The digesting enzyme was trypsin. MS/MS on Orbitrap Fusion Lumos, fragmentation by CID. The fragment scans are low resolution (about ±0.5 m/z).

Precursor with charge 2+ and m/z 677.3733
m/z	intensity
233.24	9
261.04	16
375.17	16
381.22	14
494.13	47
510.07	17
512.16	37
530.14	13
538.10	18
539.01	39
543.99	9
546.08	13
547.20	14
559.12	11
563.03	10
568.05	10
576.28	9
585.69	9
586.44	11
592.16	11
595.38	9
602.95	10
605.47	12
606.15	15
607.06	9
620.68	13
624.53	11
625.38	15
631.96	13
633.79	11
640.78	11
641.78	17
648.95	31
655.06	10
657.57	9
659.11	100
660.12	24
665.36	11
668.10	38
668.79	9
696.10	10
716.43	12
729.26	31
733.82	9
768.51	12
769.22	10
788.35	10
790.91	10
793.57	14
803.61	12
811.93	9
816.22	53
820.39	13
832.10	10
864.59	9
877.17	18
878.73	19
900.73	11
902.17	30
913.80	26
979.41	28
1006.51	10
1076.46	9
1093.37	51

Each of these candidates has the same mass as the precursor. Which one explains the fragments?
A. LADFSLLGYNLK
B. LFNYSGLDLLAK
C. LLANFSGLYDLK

B

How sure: firm
Peaks accounted for:
559.12,y5
729.26,y7
816.22,y8
979.41,y9
1093.37,y10
547.20,y10^2+
620.68,y11^2+
261.04,b2
375.17,b3
538.10,b4
1076.46,y10-NH3
510.07,a4
668.10,p-H2O^2+